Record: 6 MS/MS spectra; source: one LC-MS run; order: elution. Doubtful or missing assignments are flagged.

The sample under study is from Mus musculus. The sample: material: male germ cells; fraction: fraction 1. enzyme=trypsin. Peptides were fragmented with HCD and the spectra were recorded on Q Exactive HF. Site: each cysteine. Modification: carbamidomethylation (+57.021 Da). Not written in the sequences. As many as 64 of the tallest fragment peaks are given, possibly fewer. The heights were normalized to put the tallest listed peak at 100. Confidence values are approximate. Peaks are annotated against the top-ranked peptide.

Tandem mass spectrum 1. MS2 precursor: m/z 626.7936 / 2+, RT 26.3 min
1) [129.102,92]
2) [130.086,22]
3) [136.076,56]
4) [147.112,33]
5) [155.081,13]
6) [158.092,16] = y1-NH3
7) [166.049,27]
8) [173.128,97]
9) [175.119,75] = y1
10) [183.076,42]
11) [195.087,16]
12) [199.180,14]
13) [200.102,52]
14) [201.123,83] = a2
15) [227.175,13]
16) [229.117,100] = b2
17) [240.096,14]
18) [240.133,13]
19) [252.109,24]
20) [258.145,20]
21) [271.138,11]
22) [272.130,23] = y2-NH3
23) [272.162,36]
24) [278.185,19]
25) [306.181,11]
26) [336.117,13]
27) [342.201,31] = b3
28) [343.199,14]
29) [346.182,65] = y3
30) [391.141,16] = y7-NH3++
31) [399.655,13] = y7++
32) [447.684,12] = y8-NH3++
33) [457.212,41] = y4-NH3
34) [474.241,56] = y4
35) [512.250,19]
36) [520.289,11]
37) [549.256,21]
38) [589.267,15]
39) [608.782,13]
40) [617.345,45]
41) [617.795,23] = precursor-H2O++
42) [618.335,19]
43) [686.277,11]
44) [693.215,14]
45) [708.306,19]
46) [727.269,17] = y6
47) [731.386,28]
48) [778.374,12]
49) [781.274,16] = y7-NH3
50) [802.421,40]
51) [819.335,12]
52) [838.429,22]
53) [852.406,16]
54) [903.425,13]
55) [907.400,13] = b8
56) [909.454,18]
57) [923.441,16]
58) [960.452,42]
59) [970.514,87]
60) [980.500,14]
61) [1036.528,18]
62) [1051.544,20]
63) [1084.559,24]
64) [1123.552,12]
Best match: VEIIANDQGNR with an aluminium ion in place of three protons (+23.958 Da); the site is not settled
ID confidence: 0.90

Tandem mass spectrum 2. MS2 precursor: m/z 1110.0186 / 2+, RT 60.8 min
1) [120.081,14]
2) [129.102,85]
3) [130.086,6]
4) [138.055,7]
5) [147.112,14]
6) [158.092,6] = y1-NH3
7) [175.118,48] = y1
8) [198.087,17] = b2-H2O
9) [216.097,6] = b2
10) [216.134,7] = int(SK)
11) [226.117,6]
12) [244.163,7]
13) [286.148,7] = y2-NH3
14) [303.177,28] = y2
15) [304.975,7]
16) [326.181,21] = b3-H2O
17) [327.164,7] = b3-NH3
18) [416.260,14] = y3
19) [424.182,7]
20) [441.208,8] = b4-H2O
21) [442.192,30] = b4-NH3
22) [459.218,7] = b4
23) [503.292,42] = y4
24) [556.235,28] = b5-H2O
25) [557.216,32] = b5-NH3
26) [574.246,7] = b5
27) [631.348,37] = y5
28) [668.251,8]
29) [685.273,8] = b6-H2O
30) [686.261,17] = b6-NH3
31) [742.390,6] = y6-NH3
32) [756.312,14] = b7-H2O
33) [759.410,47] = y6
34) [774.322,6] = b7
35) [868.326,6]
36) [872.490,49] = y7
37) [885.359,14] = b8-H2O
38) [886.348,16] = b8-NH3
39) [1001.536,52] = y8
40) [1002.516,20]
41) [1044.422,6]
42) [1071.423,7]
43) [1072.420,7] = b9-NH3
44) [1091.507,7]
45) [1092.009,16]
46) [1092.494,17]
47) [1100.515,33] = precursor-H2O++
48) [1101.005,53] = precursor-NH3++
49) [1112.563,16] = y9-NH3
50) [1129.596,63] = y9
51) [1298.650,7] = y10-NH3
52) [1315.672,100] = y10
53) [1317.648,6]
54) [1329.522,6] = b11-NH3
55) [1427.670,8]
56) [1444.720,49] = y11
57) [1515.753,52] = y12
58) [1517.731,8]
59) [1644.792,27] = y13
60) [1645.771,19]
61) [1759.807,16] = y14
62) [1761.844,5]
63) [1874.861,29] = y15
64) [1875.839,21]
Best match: QSKDDEAEWQELQQSIQR with an M+1 precursor
ID confidence: 0.99
Modifications: none; Organism: Mus musculus

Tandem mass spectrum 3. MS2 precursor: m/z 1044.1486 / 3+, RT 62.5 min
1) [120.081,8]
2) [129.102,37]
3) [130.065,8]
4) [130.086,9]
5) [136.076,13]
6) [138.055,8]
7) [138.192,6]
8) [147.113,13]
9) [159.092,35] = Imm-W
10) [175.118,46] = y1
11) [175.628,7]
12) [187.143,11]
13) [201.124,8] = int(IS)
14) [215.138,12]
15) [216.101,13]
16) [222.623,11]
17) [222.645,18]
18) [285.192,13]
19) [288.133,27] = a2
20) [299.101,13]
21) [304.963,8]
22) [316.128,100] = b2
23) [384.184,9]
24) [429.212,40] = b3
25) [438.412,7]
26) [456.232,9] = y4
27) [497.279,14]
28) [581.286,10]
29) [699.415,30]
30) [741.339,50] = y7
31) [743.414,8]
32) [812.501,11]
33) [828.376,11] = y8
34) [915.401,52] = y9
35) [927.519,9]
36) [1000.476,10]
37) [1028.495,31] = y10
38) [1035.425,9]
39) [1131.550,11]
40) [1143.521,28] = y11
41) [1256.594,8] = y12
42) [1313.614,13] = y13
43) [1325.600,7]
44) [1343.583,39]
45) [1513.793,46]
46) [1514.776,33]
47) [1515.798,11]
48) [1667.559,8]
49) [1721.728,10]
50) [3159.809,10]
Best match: WEIIAEDETKETENQGLDISSPGMSGHR with an M+1 precursor
ID confidence: 0.90
Modifications: none; Organism: Mus musculus

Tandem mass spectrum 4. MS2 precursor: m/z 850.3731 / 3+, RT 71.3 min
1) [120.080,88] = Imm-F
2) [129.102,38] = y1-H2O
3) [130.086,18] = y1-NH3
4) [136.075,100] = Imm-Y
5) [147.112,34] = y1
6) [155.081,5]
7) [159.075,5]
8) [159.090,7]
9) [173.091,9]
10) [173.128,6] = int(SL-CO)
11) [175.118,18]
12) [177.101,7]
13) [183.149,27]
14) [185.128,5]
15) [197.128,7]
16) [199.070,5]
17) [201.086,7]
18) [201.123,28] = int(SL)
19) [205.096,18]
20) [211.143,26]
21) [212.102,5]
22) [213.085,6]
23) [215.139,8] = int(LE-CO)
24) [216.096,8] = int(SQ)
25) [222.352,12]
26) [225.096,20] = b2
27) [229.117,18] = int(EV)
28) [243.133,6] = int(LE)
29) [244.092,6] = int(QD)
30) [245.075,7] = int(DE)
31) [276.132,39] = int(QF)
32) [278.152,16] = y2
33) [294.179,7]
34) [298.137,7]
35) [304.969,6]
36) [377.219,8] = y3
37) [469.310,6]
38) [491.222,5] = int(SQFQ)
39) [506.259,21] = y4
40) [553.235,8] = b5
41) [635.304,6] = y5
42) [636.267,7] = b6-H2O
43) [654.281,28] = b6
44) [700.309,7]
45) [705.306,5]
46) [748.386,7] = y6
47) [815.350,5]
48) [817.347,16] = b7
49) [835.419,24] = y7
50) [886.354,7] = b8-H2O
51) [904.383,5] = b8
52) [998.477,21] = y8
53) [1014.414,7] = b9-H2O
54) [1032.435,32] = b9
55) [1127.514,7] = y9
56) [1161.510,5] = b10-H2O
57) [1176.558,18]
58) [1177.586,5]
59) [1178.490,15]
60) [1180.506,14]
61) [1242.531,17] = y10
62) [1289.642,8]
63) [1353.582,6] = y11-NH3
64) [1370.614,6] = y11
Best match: HSVNN(deam)TYSQFQDEYSLEEVMK
ID confidence: 0.50
Other candidates: HSVN(deam)NTYSQFQDEYSLEEVMK, probability 0.45
The site of the modification is ambiguous.
Organism: Mus musculus

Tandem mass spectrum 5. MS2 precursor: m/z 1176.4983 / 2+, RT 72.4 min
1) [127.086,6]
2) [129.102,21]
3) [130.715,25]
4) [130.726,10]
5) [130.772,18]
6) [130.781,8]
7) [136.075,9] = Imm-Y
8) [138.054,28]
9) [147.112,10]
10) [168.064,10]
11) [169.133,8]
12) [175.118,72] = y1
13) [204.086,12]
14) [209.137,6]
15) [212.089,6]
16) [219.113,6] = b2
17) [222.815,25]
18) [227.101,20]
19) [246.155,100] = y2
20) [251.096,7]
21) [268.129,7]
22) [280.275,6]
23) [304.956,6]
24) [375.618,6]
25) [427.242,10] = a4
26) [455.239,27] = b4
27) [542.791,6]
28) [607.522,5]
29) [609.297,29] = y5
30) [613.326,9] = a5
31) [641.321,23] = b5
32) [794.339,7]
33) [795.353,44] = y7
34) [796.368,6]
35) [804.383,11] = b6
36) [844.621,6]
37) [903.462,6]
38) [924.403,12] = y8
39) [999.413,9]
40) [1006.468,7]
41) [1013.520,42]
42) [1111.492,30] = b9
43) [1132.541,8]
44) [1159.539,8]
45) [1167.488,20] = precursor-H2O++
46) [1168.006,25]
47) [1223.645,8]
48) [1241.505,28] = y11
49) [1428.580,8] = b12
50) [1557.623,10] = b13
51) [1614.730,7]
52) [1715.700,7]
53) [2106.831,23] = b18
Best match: AFVHWYVGEGMEEGEFSEAR and a sodium ion in place of a proton (+21.982 Da), position not fixed by the fragments
ID confidence: 0.90

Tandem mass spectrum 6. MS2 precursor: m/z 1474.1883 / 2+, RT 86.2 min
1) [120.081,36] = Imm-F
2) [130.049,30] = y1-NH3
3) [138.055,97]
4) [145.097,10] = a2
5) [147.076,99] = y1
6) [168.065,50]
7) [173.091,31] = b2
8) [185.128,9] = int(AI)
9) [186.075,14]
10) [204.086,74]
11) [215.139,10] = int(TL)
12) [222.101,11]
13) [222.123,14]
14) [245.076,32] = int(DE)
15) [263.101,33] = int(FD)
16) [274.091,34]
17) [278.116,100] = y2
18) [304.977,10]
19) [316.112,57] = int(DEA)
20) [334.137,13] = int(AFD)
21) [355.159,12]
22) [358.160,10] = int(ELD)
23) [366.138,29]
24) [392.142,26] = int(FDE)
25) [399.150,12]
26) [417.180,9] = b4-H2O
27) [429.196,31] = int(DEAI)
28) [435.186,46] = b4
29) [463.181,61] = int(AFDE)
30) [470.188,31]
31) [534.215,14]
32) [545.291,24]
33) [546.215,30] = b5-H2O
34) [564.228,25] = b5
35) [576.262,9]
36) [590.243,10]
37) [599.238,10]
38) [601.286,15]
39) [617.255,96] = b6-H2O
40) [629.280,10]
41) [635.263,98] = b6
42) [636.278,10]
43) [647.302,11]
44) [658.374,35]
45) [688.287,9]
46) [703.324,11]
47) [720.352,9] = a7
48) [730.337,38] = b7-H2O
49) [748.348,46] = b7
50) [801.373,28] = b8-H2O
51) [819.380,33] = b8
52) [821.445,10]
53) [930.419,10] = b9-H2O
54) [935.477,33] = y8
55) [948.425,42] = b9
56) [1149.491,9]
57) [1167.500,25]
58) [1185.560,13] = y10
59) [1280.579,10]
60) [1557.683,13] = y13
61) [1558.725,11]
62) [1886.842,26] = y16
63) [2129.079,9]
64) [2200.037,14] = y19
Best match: TAFDEAIAELDTLNEESYKDSTLIMQ
ID confidence: 0.99
Modifications: none; Precursor error: -2.4 ppm; Organism: Mus musculus; Peptide ends: one end was not made by the enzyme